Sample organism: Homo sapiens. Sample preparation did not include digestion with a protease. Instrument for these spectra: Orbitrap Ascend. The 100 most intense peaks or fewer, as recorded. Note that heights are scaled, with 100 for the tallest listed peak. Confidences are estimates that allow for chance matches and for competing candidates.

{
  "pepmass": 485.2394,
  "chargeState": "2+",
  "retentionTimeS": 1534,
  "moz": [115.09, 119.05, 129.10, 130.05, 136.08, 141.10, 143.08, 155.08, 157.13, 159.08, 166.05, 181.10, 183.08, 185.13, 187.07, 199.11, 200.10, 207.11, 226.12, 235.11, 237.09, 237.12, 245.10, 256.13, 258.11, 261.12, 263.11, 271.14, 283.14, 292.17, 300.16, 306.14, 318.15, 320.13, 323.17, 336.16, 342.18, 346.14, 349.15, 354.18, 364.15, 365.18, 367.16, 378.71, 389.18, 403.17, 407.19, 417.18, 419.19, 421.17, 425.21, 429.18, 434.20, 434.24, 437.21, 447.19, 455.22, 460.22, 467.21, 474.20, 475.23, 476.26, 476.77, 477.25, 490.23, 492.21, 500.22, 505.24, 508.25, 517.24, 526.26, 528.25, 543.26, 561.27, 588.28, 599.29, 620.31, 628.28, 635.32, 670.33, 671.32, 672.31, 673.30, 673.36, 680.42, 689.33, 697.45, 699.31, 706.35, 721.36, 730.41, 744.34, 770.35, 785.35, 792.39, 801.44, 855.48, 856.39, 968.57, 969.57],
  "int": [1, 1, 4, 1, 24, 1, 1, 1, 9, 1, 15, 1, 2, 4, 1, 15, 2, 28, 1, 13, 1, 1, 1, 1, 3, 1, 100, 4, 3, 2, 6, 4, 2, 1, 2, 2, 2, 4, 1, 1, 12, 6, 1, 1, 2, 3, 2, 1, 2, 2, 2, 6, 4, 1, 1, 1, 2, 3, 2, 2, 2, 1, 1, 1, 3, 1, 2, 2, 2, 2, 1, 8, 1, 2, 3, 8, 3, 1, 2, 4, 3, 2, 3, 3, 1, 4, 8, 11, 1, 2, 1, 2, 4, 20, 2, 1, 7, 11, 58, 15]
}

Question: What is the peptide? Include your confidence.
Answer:
- IADAAYKAM(+15.99) (prob. 99%)

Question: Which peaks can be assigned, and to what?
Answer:
imm Y 136.08
y7 785.35
y1 166.05
y8 856.39
a2 157.13
y5 599.29
y4 528.25
y3 365.18
b3 300.16
y6 670.33
b2 185.13
internal-ADA 258.11
y7-CH4SO 721.36
y8-CH4SO 792.39
internal-DAAY 421.17
internal-AAYK 434.24
y2 237.09
Another precursor seems to contribute: YAAQATTPM(+15.99) (2+), giving b2 235.11, y2 263.11, b3 306.14, y3 364.15, b4 434.20, b5 505.24